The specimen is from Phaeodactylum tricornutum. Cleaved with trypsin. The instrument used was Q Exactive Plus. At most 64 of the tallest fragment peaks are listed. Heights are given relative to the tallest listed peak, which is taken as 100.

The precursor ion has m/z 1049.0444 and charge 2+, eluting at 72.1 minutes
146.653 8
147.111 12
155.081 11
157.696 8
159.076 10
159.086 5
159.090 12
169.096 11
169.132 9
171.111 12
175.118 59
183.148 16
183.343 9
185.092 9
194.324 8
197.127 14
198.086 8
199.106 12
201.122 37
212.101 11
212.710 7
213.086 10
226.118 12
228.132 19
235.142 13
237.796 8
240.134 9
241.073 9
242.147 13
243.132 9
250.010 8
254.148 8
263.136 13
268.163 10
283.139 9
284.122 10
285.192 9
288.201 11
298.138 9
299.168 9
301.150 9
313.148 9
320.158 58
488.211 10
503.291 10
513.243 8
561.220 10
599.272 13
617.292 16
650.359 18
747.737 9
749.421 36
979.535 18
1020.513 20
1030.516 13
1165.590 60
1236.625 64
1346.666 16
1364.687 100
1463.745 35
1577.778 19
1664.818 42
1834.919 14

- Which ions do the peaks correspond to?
  - y13, 1364.687
- y12, 1236.625
- y11, 1165.590
- y1, 175.118
- b3, 320.158
- y16, 1664.818
- int LS, 201.122
- y7, 749.421
- y14, 1463.745
- int VQ, 228.132
- b15-NH3, 1577.778
- y6, 650.359
- y9, 979.535
- y13-H2O, 1346.666
- b6-NH3, 617.292
- y18, 1834.919
- int AGL, 242.147
- b2, 263.136
- a2, 235.142
- int GL, 171.111
- y2, 288.201
- int SA, 159.076
- y5, 503.291
- int SNV-H2O, 283.139
- int VQA, 299.168
- int SNV, 301.150

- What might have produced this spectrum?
  VYGLSNVQAGEMVVFSAGLR, 0.99

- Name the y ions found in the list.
  y1, y2, y5, y6, y7, y9, y11, y12, y13, y14, y16 and y18.

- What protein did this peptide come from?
  ATP synthase subunit alpha (PTTT1_LOCUS15819, A0A8J9S2W4), residues 59 to 78 (shared; other genes: 1).

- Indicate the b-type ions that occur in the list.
  b2 and b3.